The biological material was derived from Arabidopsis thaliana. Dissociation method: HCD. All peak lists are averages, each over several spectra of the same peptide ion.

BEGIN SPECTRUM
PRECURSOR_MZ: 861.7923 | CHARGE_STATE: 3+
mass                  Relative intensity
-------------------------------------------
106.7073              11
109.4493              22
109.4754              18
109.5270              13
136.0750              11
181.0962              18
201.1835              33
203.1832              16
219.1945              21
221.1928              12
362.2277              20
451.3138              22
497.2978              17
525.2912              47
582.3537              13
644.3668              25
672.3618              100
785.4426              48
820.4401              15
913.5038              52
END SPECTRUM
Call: (itraq8)-GYFIQPTIFADVTEDMK(itraq8)
Confidence: probable
Other possibilities: nothing close
Mods: an iTRAQ 8-plex tag on the N-terminus and an iTRAQ 8-plex tag on K17 | Formula: C105[13C]14H183N25[15N]2O34S | Share of listed intensity explained: 67% | Protein's organism: Arabidopsis thaliana | Order not fixed by the main ion series: P6-D15
Interpreted peaks: 451.31 y1, 582.35 y2, 362.23 b1, 525.29 b2, 672.36 b3, 785.44 b4, 913.50 b5, 497.30 a2, 644.37 a3, 136.08 Imm-Y